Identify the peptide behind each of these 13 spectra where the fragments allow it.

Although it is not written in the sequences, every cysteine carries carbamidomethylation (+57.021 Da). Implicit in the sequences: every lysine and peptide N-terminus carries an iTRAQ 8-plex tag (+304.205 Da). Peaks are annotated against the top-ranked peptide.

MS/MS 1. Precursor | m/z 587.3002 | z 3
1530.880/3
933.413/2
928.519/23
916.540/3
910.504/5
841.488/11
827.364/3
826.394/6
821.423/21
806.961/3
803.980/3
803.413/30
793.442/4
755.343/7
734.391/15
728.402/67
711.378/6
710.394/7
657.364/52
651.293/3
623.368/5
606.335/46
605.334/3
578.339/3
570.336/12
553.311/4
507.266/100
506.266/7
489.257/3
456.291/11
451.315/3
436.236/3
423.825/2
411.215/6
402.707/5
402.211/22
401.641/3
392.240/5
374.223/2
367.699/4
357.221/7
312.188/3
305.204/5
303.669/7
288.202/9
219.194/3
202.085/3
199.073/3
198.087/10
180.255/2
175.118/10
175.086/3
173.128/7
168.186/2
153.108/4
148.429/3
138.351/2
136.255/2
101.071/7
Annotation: {"y1 +R": 175.118, "y2 +L": 288.202, "y6": 755.343, "b1 +S": 392.240, "b2 +D": 507.266, "b3 +V": 606.335, "b4 +Q": 734.391, "b5 +S": 821.423, "y3-H3PO4": 357.221, "y4-H3PO4": 456.291, "y5-H3PO4": 570.336, "y6-H3PO4": 657.364, "y7-H3PO4": 728.402, "y8-H3PO4": 841.488, "y9-H3PO4": 928.519, "b2-H2O": 489.257, "b5-H2O": 803.413, "a3": 578.339, "internal SN": 202.085, "imm(Q)": 101.071, "whole tag": 305.204}
Candidates:
* SDVQSLASNVS(ph)LR (0.99)
PTMs: phosphorylation on S11
Precursor mass error: -1.8 ppm
Order not shown by the fragments: L6-A7, S8-S11

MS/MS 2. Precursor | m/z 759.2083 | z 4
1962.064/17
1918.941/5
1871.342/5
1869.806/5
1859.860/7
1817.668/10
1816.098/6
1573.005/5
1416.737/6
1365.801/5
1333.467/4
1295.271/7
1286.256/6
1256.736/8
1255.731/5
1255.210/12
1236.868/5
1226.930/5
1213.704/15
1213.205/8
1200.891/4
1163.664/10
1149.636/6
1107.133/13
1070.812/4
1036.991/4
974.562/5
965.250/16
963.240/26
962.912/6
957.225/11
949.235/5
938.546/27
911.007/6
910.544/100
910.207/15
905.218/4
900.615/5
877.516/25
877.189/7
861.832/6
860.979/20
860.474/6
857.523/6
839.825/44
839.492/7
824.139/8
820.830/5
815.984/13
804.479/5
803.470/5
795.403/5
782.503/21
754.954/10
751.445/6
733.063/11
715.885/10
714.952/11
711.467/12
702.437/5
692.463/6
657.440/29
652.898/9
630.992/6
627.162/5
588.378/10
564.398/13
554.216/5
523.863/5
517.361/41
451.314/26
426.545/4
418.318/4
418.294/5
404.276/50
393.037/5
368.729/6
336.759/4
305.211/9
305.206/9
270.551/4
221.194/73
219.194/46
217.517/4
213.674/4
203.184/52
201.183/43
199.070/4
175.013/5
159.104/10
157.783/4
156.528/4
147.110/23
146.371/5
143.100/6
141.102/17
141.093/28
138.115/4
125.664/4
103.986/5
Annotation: {"y1 +K": 451.314, "y2 +L": 564.398, "y3 +F": 711.467, "y4 +A": 782.503, "y6^2 +VK": 657.440, "y7^2 +D": 714.952, "y9^2 +SD": 815.984, "y14^3": 839.825, "y15^3 +L": 877.516, "b1 +V": 404.276, "b2 +L": 517.361, "b4^2 +PK": 523.863, "b5^2 +E": 588.378, "b6^2 +E": 652.898, "b7^2 +V": 702.437, "b9^2 +SD": 803.470, "b10^2 +D": 860.979, "b12^3 +VK": 751.445, "b14^3 +AF": 824.139, "b15^3 +L": 861.832, "parent-NH3^4": 754.954, "whole tag": 305.211}
Candidates:
* VLPKEEVSDDVKAFLK (0.99)
PTMs: only the fixed ones
Precursor mass error: -5.1 ppm
Order not shown by the fragments: P3-K4, S8-D9, V11-K12

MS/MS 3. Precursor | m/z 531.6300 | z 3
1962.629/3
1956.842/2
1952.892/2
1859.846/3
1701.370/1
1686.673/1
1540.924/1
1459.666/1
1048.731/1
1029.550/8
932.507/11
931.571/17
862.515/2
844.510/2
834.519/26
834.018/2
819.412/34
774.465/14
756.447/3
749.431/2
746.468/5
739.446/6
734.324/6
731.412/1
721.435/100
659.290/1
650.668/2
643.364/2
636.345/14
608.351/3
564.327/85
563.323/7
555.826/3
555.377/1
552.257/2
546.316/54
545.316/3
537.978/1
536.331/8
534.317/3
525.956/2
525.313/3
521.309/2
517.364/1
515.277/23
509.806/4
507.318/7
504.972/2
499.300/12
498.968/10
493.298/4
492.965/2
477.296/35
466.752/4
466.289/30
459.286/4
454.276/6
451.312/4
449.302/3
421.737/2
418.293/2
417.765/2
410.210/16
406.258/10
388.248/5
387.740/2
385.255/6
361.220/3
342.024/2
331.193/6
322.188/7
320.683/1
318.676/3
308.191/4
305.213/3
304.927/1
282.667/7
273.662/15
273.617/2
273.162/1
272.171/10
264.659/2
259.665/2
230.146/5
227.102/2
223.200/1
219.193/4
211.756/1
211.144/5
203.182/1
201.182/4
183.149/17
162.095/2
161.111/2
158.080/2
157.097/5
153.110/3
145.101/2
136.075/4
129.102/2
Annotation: {"y1 +K": 451.312, "y4^2 +PIP(ox)": 387.740, "b1 +T": 406.258, "b2 +A": 477.296, "b4 +Y(ph)V": 819.412, "b6 +PI": 1029.550, "b2-H2O": 459.286, "a2": 449.302, "parent-H3PO4^3": 498.968, "parent-NH3^3": 525.956, "imm(Y)": 136.075, "whole tag": 305.213, "parent-H3PO4^3 isotope": 499.300}
Candidates:
* TAY(ph)VPIP(ox)K (0.60)
* T(ph)AYVPIP(ox)K (0.25)

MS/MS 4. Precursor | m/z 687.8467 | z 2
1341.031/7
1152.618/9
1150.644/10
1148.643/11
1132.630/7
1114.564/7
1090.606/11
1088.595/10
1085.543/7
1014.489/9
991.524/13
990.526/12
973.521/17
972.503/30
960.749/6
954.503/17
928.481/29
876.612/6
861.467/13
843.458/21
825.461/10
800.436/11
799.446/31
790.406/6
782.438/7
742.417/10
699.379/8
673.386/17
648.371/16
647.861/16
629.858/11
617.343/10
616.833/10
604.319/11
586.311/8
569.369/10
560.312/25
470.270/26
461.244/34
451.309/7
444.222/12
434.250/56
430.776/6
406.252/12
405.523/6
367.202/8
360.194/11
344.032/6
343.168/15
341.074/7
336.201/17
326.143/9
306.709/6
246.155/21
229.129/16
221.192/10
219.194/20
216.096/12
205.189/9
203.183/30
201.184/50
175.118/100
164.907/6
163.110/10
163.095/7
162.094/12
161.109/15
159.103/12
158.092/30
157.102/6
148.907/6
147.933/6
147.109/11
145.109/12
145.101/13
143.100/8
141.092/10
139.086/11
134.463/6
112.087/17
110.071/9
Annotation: {"y1 +R": 175.118, "y2 +A": 246.155, "y3 +N": 360.194, "y4 +T": 461.244, "y5 +V": 560.312, "b1 +E": 434.250, "y1-NH3": 158.092, "y2-NH3": 229.129, "y3-NH3": 343.168, "y4-NH3": 444.222, "y7-H3PO4": 742.417, "y8-H3PO4": 843.458, "b3-H3PO4": 604.319, "imm(R-NH3)": 112.087}
Candidates:
* ETS(ph)LVTNAR (0.95)
PTMs: phosphorylation on S3
Precursor mass error: -5.1 ppm
Order not shown by the fragments: T2-L4

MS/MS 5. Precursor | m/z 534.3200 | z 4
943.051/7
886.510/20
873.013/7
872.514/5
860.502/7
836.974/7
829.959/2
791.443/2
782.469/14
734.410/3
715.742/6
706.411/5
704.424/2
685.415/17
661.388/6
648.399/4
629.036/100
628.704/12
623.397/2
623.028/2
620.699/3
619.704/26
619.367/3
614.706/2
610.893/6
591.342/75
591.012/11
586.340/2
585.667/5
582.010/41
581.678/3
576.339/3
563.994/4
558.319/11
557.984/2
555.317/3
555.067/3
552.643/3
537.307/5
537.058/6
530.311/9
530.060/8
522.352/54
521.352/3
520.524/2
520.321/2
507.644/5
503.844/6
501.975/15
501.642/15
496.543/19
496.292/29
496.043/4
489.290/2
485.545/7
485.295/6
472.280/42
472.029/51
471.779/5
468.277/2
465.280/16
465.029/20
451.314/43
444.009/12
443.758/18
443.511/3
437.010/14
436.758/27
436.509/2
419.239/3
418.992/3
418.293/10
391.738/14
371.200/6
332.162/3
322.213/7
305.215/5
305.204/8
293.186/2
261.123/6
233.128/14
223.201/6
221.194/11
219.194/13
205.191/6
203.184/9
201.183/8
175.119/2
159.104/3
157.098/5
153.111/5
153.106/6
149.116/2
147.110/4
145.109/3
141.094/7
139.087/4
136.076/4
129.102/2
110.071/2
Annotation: none
Candidates: none found

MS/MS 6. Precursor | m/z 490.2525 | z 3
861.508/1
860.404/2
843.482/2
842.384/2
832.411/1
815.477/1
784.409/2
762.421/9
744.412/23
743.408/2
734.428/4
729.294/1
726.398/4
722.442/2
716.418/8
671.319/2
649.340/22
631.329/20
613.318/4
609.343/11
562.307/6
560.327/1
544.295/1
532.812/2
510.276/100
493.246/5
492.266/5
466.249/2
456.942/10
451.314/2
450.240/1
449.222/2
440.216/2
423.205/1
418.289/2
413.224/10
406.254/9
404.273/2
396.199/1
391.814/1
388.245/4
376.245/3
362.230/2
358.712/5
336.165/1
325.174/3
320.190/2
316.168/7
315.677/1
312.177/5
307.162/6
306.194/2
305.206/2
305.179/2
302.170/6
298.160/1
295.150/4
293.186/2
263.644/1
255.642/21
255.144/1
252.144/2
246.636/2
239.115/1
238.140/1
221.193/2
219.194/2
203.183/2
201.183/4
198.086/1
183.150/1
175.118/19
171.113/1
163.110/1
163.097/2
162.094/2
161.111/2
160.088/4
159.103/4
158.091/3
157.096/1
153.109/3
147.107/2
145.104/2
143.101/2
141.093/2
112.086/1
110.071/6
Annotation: {"y1 +R": 175.118, "y2 +H": 312.177, "y3 +T": 413.224, "y4 +P": 510.276, "y4^2": 255.642, "y5 +V": 609.343, "y5^2": 305.179, "b1 +T": 406.254, "b5": 860.404, "y1-NH3": 158.091, "y2-NH3": 295.150, "y3-NH3": 396.199, "y4-H2O": 492.266, "y4-NH3": 493.246, "y4-H2O^2": 246.636, "b3-H3PO4": 562.307, "b4-H3PO4": 649.340, "b5-H3PO4": 762.421, "a5": 832.411, "internal TH": 239.115, "internal PTH": 336.165, "imm(H)": 110.071, "imm(R-NH3)": 112.086, "whole tag": 305.206}
Candidates:
* TSS(ph)SLVPTHR (0.45)
* TS(ph)SSLVPTHR (0.45)
* TSSS(ph)LVPTHR (0.10)

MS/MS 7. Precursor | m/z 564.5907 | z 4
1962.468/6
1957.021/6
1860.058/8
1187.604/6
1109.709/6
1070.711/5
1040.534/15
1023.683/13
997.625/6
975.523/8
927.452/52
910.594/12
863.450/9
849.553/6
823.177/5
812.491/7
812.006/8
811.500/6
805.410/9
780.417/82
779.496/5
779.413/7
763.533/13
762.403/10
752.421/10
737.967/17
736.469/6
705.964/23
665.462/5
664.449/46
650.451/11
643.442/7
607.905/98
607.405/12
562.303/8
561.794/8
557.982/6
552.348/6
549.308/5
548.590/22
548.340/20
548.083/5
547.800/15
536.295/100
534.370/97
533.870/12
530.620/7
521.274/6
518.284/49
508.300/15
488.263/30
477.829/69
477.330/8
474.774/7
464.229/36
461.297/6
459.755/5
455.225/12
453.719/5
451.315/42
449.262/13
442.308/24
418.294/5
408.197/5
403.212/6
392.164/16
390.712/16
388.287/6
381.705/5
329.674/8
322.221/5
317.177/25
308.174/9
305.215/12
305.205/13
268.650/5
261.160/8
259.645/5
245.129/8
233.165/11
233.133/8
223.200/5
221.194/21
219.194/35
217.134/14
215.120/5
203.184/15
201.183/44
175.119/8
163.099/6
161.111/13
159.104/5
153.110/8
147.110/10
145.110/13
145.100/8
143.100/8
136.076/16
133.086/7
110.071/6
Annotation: {"y1 +K": 451.315, "y2^2 +K": 442.308, "y3^2 +A": 477.829, "y4^2 +L": 534.370, "y5^2 +F": 607.905, "y6^2 +L": 664.449, "y7^2 +M(ox)": 737.967, "y8^2 +F": 811.500, "b2 +SG": 449.262, "b3 +S": 536.295, "b5 +PF": 780.417, "b6 +M(ox)": 927.452, "b7 +L": 1040.534, "b8 +F": 1187.604, "y7-CH4SO^2": 705.964, "y8-CH4SO^2": 779.496, "b3-H2O": 518.284, "b5-H2O": 762.403, "b6-CH4SO": 863.450, "a3": 508.300, "a5": 752.421, "parent-CH4SO^4": 548.340, "internal PF-CO": 217.134, "internal LF-CO": 233.165, "internal PF": 245.129, "internal LF": 261.160, "internal PFM(ox)": 392.164, "internal FM(ox)L": 408.197, "internal M(ox)LFL": 521.274, "whole tag": 305.215, "parent-CH4SO^4 isotope": 548.590, "y8^2 isotope": 812.006}
Candidates:
* SGSPFM(ox)LFLAKK at M+1 (0.99)
PTMs: oxidation on M6
Order not shown by the fragments: S1-G2

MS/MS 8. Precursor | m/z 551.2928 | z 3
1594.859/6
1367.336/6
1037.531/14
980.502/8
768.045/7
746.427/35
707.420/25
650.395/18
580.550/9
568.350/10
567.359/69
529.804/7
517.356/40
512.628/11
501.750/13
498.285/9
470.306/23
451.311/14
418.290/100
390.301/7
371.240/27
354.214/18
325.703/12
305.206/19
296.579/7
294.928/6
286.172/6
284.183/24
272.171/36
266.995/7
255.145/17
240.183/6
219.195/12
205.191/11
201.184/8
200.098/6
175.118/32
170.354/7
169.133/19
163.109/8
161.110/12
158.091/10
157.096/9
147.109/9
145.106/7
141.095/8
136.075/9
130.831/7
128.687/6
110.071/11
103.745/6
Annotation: {"y1 +R": 175.118, "y2 +P": 272.171, "y3 +V": 371.240, "y4 +V": 470.306, "y5 +P": 567.359, "y5^2": 284.183, "b1 +L": 418.290, "b2 +V": 517.356, "b5 +GGD": 746.427, "y1-NH3": 158.091, "y2-NH3": 255.145, "y3-NH3": 354.214, "y6-H3PO4": 650.395, "y6-H3PO4^2": 325.703, "y7-H3PO4": 707.420, "y10-H3PO4": 980.502, "y11-H3PO4": 1037.531, "a1": 390.301, "internal VG": 157.096, "whole tag": 305.206}
Candidates:
* LVGGDTGT(ph)PVVPR (0.99)
PTMs: phosphorylation on T8
Precursor mass error: -5.0 ppm
Order not shown by the fragments: G3-D5, T6-T8

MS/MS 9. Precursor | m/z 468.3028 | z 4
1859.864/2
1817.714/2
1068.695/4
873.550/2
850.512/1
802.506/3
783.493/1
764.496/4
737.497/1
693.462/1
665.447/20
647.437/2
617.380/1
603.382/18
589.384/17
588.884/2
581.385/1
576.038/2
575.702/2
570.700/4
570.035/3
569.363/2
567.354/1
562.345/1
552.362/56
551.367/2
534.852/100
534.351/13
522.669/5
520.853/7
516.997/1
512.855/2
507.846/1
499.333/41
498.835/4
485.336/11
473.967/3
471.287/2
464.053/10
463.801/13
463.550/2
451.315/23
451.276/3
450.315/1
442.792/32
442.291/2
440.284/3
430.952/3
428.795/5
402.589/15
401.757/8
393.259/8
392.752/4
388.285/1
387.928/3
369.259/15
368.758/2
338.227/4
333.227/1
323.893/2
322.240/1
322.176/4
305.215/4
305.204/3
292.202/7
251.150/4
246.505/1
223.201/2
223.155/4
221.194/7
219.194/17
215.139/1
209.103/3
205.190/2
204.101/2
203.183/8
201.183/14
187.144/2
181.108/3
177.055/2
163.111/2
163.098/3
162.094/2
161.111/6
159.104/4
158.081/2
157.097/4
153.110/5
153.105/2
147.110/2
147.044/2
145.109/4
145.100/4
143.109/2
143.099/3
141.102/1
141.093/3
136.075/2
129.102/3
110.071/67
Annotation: {"y1 +K": 451.315, "y2 +T": 552.362, "y3 +L": 665.447, "y3^2": 333.227, "y4 +H": 802.506, "y4^2": 401.757, "y5 +A": 873.550, "y7^2 +FI": 567.354, "b1^2 +K": 369.259, "b2^2 +F": 442.792, "b3^2 +I": 499.333, "b4 +A": 1068.695, "b4^2": 534.852, "b5^2 +H": 603.382, "b5^3": 402.589, "b6^3 +L": 440.284, "b7^3 +T": 473.967, "y2-H2O": 534.351, "y3-H2O": 647.437, "y4-H2O^2": 392.752, "parent-H2O^4": 463.801, "internal AH-CO": 181.108, "internal LT-CO": 187.144, "internal AH": 209.103, "internal LT": 215.139, "internal HL-CO": 223.155, "internal HL": 251.150, "imm(H)": 110.071, "whole tag": 305.215, "parent-H2O^4 isotope": 464.053}
Candidates:
* KFIAHLTK (0.99)
PTMs: only the fixed ones
Precursor mass error: -7.9 ppm
Order not shown by the fragments: none

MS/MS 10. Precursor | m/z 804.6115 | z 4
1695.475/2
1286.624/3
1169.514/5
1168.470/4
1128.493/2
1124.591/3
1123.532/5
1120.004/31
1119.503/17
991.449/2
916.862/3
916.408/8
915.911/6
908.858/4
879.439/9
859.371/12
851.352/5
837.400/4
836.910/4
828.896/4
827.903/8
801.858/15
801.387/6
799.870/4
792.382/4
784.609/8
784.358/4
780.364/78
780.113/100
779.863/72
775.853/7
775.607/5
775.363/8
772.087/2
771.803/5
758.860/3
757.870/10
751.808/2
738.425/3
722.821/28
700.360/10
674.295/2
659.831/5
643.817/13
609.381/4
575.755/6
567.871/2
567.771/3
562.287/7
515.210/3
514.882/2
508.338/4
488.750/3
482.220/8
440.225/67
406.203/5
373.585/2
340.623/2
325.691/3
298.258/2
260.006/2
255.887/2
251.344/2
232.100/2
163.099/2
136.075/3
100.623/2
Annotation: none
Candidates: no peptide assigned

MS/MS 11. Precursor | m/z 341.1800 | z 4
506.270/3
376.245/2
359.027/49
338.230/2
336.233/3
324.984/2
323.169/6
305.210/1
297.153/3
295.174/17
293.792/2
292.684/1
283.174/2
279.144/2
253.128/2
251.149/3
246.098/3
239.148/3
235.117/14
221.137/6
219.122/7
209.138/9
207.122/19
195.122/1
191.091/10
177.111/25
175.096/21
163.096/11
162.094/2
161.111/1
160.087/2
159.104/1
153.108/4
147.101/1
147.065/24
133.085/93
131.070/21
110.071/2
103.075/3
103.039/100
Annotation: none
Candidates: unknown

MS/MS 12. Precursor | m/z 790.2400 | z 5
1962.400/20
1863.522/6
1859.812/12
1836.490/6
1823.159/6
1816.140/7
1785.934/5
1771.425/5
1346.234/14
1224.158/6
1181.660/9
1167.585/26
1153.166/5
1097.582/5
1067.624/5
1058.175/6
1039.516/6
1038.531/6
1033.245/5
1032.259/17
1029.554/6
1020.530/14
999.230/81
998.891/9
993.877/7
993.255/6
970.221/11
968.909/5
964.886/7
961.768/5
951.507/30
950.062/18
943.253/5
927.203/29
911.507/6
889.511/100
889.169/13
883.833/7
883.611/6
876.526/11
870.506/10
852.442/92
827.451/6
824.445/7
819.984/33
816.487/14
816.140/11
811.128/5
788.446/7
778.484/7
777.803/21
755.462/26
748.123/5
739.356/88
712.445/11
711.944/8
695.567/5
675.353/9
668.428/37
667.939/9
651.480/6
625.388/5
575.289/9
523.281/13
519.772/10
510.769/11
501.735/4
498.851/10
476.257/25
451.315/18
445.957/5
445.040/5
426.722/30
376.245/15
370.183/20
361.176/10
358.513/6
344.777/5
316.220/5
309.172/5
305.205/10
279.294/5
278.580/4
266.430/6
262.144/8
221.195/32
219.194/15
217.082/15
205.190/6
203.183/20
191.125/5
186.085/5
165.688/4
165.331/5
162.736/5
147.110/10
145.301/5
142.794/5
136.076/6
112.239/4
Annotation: {"y1 +K": 451.315, "y2 +K": 883.611, "y3^2 +L": 498.851, "y6^2 +PNQ": 668.428, "y6^3": 445.957, "y7^2 +S": 711.944, "y8^2 +S": 755.462, "y9^2 +E": 819.984, "y10^2 +L": 876.526, "y11^2 +F": 950.062, "y12^3 +K": 777.803, "y13^3 +D": 816.140, "y14^3 +Y": 870.506, "y15^3 +G": 889.511, "y16^3 +L": 927.203, "y17^3 +E": 970.221, "y18^3 +S": 999.230, "y19^3 +V": 1032.259, "y23^2": 1785.934, "b1 +A": 376.245, "b2 +M(ox)": 523.281, "b4 +TD": 739.356, "b5 +L": 852.442, "b6 +V": 951.507, "b7 +S": 1038.531, "b8 +E": 1167.585, "b4-CH4SO": 675.353, "b5-CH4SO": 788.446, "b7-H2O": 1020.530, "a5": 824.445, "internal TD": 217.082, "imm(Y)": 136.076, "whole tag": 305.205, "y7^2 isotope": 712.445, "y13^3 isotope": 816.487}
Candidates:
* AM(ox)TDLVSELGYDKFLESSPNQLKK at M+1 (0.99)
PTMs: oxidation on M2
Order not shown by the fragments: T3-D4, P19-Q21

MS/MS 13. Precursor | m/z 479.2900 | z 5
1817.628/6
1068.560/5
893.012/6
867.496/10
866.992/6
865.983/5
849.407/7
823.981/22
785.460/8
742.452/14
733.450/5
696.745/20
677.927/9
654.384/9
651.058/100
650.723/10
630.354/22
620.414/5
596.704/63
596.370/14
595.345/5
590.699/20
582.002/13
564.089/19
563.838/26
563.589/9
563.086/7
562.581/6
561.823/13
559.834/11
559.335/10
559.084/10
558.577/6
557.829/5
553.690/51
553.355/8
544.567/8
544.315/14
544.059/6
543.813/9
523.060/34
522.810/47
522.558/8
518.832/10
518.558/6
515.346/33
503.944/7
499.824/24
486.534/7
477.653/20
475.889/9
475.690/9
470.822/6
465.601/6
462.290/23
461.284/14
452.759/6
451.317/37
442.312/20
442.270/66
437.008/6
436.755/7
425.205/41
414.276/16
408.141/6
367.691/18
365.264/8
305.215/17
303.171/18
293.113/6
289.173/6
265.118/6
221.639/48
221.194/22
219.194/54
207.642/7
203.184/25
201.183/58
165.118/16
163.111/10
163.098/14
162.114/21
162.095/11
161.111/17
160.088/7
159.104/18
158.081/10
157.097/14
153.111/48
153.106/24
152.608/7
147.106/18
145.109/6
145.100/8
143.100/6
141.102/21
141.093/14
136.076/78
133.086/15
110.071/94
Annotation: {"y1 +K": 451.317, "y2^2 +K": 442.312, "y3^2 +D": 499.824, "y4^3 +K": 477.653, "y5^3 +L": 515.346, "y6^3 +D": 553.690, "y7^3 +E": 596.704, "y8^3 +Y": 651.058, "b1 +H": 442.270, "b1^2": 221.639, "b2^2 +Y": 303.171, "b3^2 +E": 367.691, "b4 +D": 849.407, "b4^2": 425.205, "b6^3 +LK": 465.601, "b7^3 +D": 503.944, "a1": 414.276, "parent-H2O^5": 475.690, "parent-NH3^5": 475.889, "internal YE-CO": 265.118, "internal YE": 293.113, "internal YED": 408.141, "imm(H)": 110.071, "imm(Y)": 136.076, "whole tag": 305.215}
Candidates:
* HYEDLKDKK (0.99)
PTMs: only the fixed ones
Precursor mass error: -2.5 ppm
Order not shown by the fragments: none

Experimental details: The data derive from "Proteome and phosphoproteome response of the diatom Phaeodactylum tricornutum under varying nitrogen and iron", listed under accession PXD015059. The sample under study is from Phaeodactylum tricornutum. The data come from LTQ Orbitrap Velos.